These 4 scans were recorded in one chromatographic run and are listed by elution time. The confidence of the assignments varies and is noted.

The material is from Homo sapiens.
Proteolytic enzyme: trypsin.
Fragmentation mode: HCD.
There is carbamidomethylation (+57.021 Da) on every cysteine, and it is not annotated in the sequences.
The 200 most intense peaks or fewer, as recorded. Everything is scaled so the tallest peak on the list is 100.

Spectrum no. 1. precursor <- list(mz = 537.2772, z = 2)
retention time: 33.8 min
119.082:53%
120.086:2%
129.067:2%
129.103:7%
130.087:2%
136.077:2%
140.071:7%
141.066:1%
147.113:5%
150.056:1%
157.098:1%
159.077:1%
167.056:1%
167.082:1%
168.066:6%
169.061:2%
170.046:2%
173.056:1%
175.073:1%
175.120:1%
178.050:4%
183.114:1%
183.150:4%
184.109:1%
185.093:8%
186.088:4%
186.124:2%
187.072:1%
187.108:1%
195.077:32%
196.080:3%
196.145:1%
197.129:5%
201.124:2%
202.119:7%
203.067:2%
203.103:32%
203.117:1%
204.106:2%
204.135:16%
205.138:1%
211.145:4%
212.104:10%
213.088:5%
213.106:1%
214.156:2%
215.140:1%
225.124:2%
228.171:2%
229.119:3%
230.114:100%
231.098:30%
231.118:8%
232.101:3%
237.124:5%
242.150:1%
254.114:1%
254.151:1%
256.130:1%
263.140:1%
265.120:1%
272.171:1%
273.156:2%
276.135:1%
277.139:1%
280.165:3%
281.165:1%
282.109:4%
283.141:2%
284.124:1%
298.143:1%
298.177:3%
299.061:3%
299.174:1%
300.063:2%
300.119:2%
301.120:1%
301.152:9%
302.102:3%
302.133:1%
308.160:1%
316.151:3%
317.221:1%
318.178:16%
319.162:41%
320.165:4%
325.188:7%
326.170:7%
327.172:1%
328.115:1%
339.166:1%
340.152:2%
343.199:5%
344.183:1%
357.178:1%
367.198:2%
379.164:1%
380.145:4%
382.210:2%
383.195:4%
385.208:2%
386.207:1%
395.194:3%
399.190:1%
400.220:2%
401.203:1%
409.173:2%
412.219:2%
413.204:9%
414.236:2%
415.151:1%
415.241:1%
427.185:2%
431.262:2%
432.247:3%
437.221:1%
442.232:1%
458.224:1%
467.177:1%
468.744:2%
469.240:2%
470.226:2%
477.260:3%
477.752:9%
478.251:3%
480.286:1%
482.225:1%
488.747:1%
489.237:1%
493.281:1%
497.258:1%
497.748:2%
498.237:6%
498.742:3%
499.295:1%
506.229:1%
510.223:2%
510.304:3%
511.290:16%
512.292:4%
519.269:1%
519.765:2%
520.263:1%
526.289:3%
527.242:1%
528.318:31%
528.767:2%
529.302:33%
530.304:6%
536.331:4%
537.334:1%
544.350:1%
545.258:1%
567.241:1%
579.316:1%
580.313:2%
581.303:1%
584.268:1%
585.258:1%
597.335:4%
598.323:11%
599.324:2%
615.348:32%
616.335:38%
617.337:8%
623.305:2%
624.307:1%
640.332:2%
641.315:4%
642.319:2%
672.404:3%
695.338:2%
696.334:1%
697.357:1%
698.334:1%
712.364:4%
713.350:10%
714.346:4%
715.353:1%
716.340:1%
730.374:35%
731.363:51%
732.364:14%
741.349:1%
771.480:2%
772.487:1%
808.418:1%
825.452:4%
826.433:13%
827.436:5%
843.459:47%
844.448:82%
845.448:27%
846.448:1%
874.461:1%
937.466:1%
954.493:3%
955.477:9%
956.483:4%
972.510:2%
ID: TQIDSPLNGK as its M+1 isotope
Estimated confidence: low
Runners-up: TQIDSPLN(deam)GK (low)
Annotated peaks under the best match: 230.114 [b2] | 843.459 [y8] | 730.374 [y7] | 615.348 [y6] | 528.318 [y5] | 204.135 [y2] | 511.290 [y5-NH3] | 318.178 [y3] | 826.433 [y8-NH3] | 598.323 [y6-NH3] | 212.104 [b2-H2O] | 713.350 [y7-NH3] | 477.752 [y9-NH3++] | 413.204 [int IDSP] | 301.152 [y3-NH3] | 231.118 [b2 13C] | 185.093 [int SP] | 325.188 [b3-H2O] | 129.103 [y1-H2O] | 202.119 [a2] | 326.170 [b3-NH3] | 827.436 [y8-NH3 13C] | 343.199 [b3] | 147.113 [y1] | 213.088 [b2-NH3] | 183.150 [int PL-CO] | 282.109 [int DSP-H2O] | 712.364 [y7-H2O] | 211.145 [int PL] | 512.292 [y5-NH3 13C] | 825.452 [y8-H2O] | 597.335 [y6-H2O] | 298.177 [int SPL] | 478.251 [y9-NH3++ 13C] | 954.493 [y9-NH3] | 229.119 [int ID] | 316.151 [int IDS] | 477.260 [y9-H2O++] | 280.165 [int SPL-H2O] | 203.067 [int DS] | 300.119 [int DSP] | 214.156 [int QI-CO] | 130.087 [y1-NH3] | 201.124 [int ID-CO] | 412.219 [int SPLN] | 599.324 [y6-NH3 13C] | 186.124 [y2-H2O] | 414.236 [y4-NH3] | 431.262 [y4] | 382.210 [int PLNG] | 458.224 [b4] | 205.138 [y2 13C] | 157.098 [int SP-CO] | 175.073 [int DS-CO] | 167.082 [int SP-H2O] | 299.174 [y6-H2O++] | 327.172 [b3-NH3 13C] | 298.143 [int IDS-H2O] | 213.106 [b2-H2O 13C] | 242.150 [int QI] | 187.108 [y2-NH3] | 545.258 [b5] | 415.241 [y4-NH3 13C] | 357.178 [y7-NH3++] | 301.120 [int DSP 13C] | 281.165 [int SPL-H2O 13C]

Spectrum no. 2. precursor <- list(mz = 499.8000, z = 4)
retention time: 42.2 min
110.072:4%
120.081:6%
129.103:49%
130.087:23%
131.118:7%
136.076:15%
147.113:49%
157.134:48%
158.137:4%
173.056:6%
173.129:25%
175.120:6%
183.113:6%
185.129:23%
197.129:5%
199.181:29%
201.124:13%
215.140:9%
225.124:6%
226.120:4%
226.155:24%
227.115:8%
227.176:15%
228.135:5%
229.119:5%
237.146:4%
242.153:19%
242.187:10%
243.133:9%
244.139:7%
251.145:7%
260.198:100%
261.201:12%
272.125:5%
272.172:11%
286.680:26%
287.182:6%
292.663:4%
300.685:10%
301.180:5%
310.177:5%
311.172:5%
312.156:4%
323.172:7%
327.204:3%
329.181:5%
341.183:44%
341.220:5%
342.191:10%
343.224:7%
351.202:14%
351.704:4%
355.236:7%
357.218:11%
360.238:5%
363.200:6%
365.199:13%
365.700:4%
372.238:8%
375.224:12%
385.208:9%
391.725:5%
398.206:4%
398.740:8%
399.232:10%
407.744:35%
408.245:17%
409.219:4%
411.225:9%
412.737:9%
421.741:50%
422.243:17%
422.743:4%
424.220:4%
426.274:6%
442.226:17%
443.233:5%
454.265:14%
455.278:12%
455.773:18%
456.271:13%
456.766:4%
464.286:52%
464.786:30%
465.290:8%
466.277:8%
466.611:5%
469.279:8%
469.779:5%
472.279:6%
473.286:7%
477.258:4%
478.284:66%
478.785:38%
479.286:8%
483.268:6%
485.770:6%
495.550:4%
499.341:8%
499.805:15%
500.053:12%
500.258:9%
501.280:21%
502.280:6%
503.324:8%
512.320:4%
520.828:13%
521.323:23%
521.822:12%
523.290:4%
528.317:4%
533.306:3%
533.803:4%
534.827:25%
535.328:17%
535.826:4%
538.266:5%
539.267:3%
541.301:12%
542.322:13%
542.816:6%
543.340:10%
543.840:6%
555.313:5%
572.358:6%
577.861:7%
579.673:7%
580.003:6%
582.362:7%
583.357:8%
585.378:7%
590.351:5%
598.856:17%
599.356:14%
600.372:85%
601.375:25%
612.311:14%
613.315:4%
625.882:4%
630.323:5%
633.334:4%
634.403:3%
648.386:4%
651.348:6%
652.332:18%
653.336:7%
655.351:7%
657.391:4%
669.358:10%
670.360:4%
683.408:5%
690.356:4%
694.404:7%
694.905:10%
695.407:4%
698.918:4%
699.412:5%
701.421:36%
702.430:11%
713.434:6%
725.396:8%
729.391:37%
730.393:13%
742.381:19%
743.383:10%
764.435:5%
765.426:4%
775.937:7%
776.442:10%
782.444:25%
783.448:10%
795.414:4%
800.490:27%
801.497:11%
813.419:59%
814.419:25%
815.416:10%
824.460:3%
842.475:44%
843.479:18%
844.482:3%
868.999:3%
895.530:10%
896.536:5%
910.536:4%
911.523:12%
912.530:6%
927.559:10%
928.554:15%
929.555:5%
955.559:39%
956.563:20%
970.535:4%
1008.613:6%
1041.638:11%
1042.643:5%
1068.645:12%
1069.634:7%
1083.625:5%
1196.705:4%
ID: SRKEVELIIQVTPKDIK
Estimated confidence: very high
Modifications: none | Backbone bonds with an ion: 13 of 16 | Order not fixed by the main ion series: S1-K3, V5-E6
Annotated peaks: 260.198 [y2] | 600.372 [y5] | 478.284 [b8++] | 421.741 [b7++] | 147.113 [y1] | 129.103 [y1-H2O] | 842.475 [b7] | 341.183 [int PKD] | 955.559 [b8] | 478.785 [b8++ 13C] | 729.391 [b6] | 701.421 [y6] | 199.181 [int LI-CO] | 800.490 [y7] | 601.375 [y5 13C] | 173.129 [int VT-CO] | 534.827 [b9++] | 226.155 [int PK] | 521.323 [y9++] | 130.087 [y1-NH3] | 956.563 [b8 13C] | 242.153 [int IQ] | 843.479 [b7 13C] | 455.773 [y8-H2O++] | 422.243 [b7++ 13C] | 598.856 [b10++] | 535.328 [b9++ 13C] | 499.805 [p++++] | 227.176 [int LI] | 928.554 [y8] | 599.356 [b10++ 13C] | 454.265 [int PKDI] | 201.124 [int VT] | 456.271 [y8-H2O++ 13C] | 542.322 [y14+++] | 365.199 [b6++] | 730.393 [b6 13C] | 500.053 [p++++ 13C] | 911.523 [y8-NH3] | 261.201 [y2 13C] | 1068.645 [b9] | 521.822 [y9++ 13C] | 375.224 [y3] | 1041.638 [y9] | 801.497 [y7 13C] | 357.218 [y3-H2O] | 702.430 [y6 13C] | 927.559 [a8] | 242.187 [y2-H2O] | 243.133 [int EL] | 412.737 [b7-H2O++] | 215.140 [int EL-CO] | 466.277 [b12+++] | 372.238 [b3] | 227.115 [b2-NH3] | 503.324 [y4] | 469.279 [b8-H2O++] | 479.286 [b8++ 13C2] | 577.861 [y10++] | 582.362 [y5-H2O] | 579.673 [b15+++] | 355.236 [int IIQ] | 251.145 [b4++] | 483.268 [b4-H2O] | 183.113 [int VT-H2O] | 225.124 [int EL-H2O] | 426.274 [int VTPK] | 580.003 [b15+++ 13C] | 912.530 [y8-NH3 13C] | 229.119 [int EV] | 466.611 [b12+++ 13C] | 228.135 [int QV] | 329.181 [int QVT] | 311.172 [int QVT-H2O] | 469.779 [b8-H2O++ 13C] | 1042.643 [y9 13C] | 929.555 [y8 13C] | 683.408 [y6-H2O] | 341.220 [int IQV] | 365.700 [b6++ 13C] | 512.320 [y9-H2O++] | 910.536 [y8-H2O] | 648.386 [b11++] | 495.550 [p-NH3++++] | 535.826 [b9++ 13C2] | 698.918 [b12++] | 422.743 [b7++ 13C2] | 1196.705 [b10] | 824.460 [b7-H2O] | 868.999 [b15++] | 327.204 [int TPK] | 634.403 [y11++] | 844.482 [b7 13C2]

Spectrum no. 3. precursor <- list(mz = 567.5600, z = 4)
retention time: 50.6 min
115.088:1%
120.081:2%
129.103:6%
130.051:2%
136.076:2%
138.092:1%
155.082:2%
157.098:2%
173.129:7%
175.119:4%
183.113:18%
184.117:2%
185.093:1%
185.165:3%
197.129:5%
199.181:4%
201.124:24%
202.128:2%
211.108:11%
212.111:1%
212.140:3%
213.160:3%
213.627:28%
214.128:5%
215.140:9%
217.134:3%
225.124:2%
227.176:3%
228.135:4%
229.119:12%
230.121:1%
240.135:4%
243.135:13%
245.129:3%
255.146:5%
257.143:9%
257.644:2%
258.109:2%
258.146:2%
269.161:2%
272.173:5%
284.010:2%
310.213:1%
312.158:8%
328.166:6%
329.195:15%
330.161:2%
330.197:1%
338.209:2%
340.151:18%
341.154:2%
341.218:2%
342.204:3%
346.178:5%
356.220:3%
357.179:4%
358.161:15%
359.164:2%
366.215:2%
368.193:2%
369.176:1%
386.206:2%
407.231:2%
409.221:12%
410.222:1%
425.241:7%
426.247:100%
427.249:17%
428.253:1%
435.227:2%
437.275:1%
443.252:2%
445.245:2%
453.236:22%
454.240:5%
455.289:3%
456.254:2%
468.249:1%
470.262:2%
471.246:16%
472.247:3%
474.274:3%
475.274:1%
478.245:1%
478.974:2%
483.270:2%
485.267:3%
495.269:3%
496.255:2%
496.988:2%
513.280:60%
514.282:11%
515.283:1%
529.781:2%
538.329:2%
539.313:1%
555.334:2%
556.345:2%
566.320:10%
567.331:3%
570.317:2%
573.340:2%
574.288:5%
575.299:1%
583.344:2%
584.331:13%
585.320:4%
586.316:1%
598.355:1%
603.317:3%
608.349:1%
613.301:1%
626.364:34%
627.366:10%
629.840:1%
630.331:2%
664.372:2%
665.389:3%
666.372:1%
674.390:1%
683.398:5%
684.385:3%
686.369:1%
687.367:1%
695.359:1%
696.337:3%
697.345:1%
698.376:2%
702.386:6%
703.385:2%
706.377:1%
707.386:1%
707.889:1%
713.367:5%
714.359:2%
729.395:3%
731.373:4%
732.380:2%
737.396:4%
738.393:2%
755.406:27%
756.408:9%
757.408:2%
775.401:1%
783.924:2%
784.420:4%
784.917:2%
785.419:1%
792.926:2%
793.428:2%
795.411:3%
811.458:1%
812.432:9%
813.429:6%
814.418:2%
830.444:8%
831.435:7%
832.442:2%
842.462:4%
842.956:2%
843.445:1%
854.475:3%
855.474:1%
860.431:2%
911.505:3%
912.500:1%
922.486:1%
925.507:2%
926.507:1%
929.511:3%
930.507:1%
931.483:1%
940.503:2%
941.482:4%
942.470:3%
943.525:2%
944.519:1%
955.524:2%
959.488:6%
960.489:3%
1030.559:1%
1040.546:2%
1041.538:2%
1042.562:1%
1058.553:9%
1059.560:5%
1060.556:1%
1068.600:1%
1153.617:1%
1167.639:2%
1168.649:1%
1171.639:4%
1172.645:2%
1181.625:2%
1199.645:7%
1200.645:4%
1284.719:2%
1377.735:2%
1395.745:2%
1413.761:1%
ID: EVELIVQEKPFTVEISPGPR
Estimated confidence: high
Modifications: none | Backbone bonds with an ion: 17 of 19 | Order not fixed by the main ion series: E1-V2, P10-F11
Annotated peaks: 426.247 [y4] | 513.280 [y5] | 626.364 [y6] | 213.627 [y4++] | 755.406 [y7] | 201.124 [a2] | 453.236 [b4-H2O] | 340.151 [b3-H2O] | 427.249 [y4 13C] | 471.246 [b4] | 358.161 [b3] | 329.195 [y3] | 243.135 [int EL] | 584.331 [b5] | 229.119 [b2] | 409.221 [y4-NH3] | 211.108 [b2-H2O] | 514.282 [y5 13C] | 627.366 [y6 13C] | 812.432 [b14-H2O++] | 215.140 [int EL-CO] | 257.143 [y5++] | 756.408 [y7 13C] | 1199.645 [y11] | 328.166 [int PFT-H2O] | 214.128 [y4++ 13C] | 346.178 [int PFT] | 255.146 [y2-NH3] | 574.288 [int PFTVE] | 683.398 [b6] | 272.173 [y2] | 454.240 [b4-H2O 13C] | 737.396 [y7-H2O] | 228.135 [int VQ] | 842.462 [y15++] | 175.119 [y1] | 199.181 [int LI-CO] | 1200.645 [y11 13C] | 357.179 [int VQE] | 240.135 [int EK-H2O] | 665.389 [b6-H2O] | 217.134 [int PF-CO] | 495.269 [y5-H2O] | 854.475 [y8] | 245.129 [int PF] | 185.165 [int IV-CO] | 342.204 [int VEL] | 356.220 [int ELI] | 472.247 [b4 13C] | 227.176 [int LI] | 474.274 [int KPFT] | 455.289 [int VELI] | 213.160 [int IV] | 258.109 [int QE] | 940.503 [b8] | 120.081 [imm F] | 258.146 [int EK] | 443.252 [y12+++] | 368.193 [int QEK-H2O] | 738.393 [y7-H2O 13C] | 955.524 [y9] | 783.924 [y14-H2O++] | 341.154 [b3-H2O 13C] | 225.124 [int EL-H2O] | 496.255 [y5-NH3] | 157.098 [int SP-CO] | 386.206 [int QEK] | 341.218 [int IVQ] | 155.082 [int PG] | 202.128 [a2 13C] | 257.644 [y5++ 13C] | 359.164 [b3 13C] | 842.956 [y15++ 13C] | 792.926 [y14++] | 338.209 [int ELI-H2O] | 664.372 [y12++] | 1181.625 [y11-H2O] | 445.245 [int PFTV] | 757.408 [y7 13C2] | 1395.745 [b12-H2O] | 470.262 [int IVQE] | 698.376 [b12-H2O++] | 793.428 [y14++ 13C] | 330.197 [y3 13C] | 811.458 [b7] | 707.386 [b12++] | 515.283 [y5 13C2] | 212.111 [b2-H2O 13C] | 230.121 [b2 13C] | 855.474 [y8 13C] | 185.093 [int SP] | 475.274 [int KPFT 13C] | 428.253 [y4 13C2] | 608.349 [y6-H2O] | 707.889 [b12++ 13C] | 1413.761 [b12] | 1068.600 [b9] | 410.222 [y4-NH3 13C] | 922.486 [b8-H2O]

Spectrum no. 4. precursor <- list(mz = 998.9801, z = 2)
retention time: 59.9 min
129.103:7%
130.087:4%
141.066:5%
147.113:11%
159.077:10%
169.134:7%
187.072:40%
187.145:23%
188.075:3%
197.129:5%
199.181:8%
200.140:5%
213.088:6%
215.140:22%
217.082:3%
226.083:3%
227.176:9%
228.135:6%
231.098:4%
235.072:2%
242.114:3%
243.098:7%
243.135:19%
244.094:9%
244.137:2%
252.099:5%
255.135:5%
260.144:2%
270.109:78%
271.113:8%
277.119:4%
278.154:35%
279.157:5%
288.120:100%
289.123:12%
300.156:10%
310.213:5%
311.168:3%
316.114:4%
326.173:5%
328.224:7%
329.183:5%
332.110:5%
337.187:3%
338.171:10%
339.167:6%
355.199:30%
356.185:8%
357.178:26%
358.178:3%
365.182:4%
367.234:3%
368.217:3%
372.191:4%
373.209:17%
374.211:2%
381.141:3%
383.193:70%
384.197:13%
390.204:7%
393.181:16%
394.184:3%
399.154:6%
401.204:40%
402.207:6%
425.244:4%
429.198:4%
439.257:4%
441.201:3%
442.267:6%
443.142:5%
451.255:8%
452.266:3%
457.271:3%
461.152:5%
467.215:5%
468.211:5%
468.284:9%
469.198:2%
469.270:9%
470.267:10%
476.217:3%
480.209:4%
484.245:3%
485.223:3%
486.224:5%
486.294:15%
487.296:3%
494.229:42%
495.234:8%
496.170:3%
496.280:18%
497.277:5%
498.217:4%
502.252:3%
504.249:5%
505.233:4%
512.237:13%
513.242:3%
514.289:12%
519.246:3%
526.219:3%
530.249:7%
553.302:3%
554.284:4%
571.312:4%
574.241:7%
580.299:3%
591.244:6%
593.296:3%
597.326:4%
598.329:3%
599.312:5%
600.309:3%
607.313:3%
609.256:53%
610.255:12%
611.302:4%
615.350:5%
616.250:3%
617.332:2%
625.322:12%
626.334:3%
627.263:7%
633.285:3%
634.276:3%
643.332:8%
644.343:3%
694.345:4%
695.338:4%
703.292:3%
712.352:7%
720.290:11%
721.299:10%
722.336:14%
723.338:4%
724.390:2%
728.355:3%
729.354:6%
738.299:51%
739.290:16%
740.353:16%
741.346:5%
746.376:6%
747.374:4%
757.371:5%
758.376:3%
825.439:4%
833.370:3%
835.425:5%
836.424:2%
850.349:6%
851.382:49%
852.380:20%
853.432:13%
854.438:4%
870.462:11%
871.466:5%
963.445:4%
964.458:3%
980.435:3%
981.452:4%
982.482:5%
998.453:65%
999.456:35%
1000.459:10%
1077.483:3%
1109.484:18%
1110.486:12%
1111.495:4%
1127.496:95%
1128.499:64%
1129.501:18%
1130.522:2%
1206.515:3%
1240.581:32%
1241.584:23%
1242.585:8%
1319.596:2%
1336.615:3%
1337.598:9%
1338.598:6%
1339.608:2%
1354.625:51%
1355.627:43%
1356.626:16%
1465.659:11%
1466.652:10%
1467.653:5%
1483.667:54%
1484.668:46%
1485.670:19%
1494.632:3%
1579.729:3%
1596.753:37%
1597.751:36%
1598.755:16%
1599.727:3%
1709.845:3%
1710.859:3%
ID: GETILENIEFLEDTDMK
Estimated confidence: very high
Modifications: none | Backbone bonds with an ion: 14 of 16 | Order not fixed by the main ion series: G1-E2, E9-F10
Annotated peaks: 288.120 [b3] | 1127.496 [y9] | 270.109 [b3-H2O] | 383.193 [b4-H2O] | 1128.499 [y9 13C] | 1483.667 [y12] | 609.256 [y5] | 738.299 [y6] | 1354.625 [y11] | 851.382 [y7] | 1484.668 [y12 13C] | 1355.627 [y11 13C] | 494.229 [y4] | 187.072 [b2] | 401.204 [b4] | 1596.753 [y13] | 1597.751 [y13 13C] | 278.154 [y2] | 1240.581 [y10] | 357.178 [int LEN] | 1241.584 [y10 13C] | 187.145 [int TI-CO] | 215.140 [int TI] | 852.380 [y7 13C] | 243.135 [int LE] | 1485.670 [y12 13C2] | 1129.501 [y9 13C2] | 1109.484 [y9-H2O] | 496.280 [b5-H2O] | 373.209 [a4] | 393.181 [y3] | 1356.626 [y11 13C2] | 740.353 [b7-NH3] | 1598.755 [y13 13C2] | 486.294 [a5] | 853.432 [b8-NH3] | 384.197 [b4-H2O 13C] | 625.322 [b6-H2O] | 610.255 [y5 13C] | 1110.486 [y9-H2O 13C] | 514.289 [b5] | 289.123 [b3 13C] | 1465.659 [y12-H2O] | 870.462 [b8] | 720.290 [y6-H2O] | 147.113 [y1] | 159.077 [a2] | 1466.652 [y12-H2O 13C] | 721.299 [y6-H2O 13C] | 227.176 [int IL] | 1337.598 [y11-NH3] | 244.094 [int EN] | 1242.585 [y10 13C2] | 643.332 [b6] | 271.113 [b3-H2O 13C] | 199.181 [int IL-CO] | 495.234 [y4 13C] | 390.204 [int IEF] | 328.224 [int TIL] | 129.103 [y1-H2O] | 402.207 [b4 13C] | 339.167 [int LEN-H2O] | 228.135 [int NI] | 213.088 [int ET-H2O] | 1338.598 [y11-NH3 13C] | 591.244 [y5-H2O] | 504.249 [int NIEF] | 332.110 [int DTD] | 1467.653 [y12-H2O 13C2] | 871.466 [b8 13C] | 757.371 [b7] | 200.140 [int NI-CO] | 982.482 [b9-NH3] | 486.224 [int ENIE] | 279.157 [y2 13C] | 197.129 [int TI-H2O] | 310.213 [int TIL-H2O] | 461.152 [int EDTD] | 854.438 [b8-NH3 13C] | 130.087 [y1-NH3] | 505.233 [int FLED] | 231.098 [int ET] | 1111.495 [y9-H2O 13C2] | 372.191 [int IEF-H2O] | 277.119 [int EF] | 980.435 [y8-H2O] | 487.296 [a5 13C] | 358.178 [int LEN 13C] | 833.370 [y7-H2O] | 1579.729 [y13-NH3] | 1336.615 [y11-H2O] | 476.217 [y4-H2O] | 188.075 [b2 13C] | 226.083 [int EN-H2O] | 519.246 [int EFLE] | 394.184 [y3 13C] | 1710.859 [y14 13C] | 1709.845 [y14] | 217.082 [int DT] | 758.376 [b7 13C] | 244.137 [int LE 13C] | 374.211 [a4 13C] | 1339.608 [y11-NH3 13C2] | 260.144 [y2-H2O]